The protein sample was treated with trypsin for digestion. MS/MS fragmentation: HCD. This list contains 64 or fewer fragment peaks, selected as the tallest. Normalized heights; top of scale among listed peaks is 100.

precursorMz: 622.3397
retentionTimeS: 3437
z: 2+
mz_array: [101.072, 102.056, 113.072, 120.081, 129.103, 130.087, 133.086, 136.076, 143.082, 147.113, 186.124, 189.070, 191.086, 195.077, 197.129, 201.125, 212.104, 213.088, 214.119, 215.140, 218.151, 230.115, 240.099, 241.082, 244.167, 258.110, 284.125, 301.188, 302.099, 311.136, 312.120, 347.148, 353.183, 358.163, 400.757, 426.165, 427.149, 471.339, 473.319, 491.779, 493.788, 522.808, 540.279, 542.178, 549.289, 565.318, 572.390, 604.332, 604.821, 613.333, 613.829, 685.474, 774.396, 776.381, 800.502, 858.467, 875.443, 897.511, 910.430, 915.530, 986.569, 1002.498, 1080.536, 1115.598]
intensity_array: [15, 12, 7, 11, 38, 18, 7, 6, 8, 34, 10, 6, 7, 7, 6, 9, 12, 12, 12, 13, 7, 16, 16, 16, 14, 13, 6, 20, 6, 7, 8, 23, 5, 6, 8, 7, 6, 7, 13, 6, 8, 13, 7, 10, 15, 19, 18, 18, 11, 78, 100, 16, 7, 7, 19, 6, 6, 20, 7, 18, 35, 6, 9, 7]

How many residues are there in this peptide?
Peptide length = 11 residues.

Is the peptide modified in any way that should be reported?
None to report.

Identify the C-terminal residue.
Lysine, written K.

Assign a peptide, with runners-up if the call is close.
1. QEADDIVRVAK	very high, 99%

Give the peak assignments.
- 147.113: y1
- 218.151: y2
- 473.319: y4
- 572.390: y5
- 685.474: y6
- 800.502: y7
- 400.757: y7++
- 915.530: y8
- 986.569: y9
- 493.788: y9++
- 1115.598: y10
- 258.110: b2
- 549.289: b10++
- 129.103: y1-H2O
- 130.087: y1-NH3
- 201.125: y2-NH3
- 897.511: y8-H2O
- 240.099: b2-H2O
- 241.082: b2-NH3
- 311.136: b3-H2O
- 312.120: b3-NH3
- 426.165: b4-H2O
- 427.149: b4-NH3
- 542.178: b5-NH3
- 910.430: b8-NH3
- 1080.536: b10-NH3
- 540.279: b10-H2O++
- 101.072: a1
- 230.115: a2
- 613.333: precursor-H2O++
- 613.829: precursor-NH3++
- 302.099: internal ADD
- 102.056: imm. E

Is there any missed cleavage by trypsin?
1, after R8.

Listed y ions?
y1, y2, y4, y5, y6, y7, y8, y9 and y10.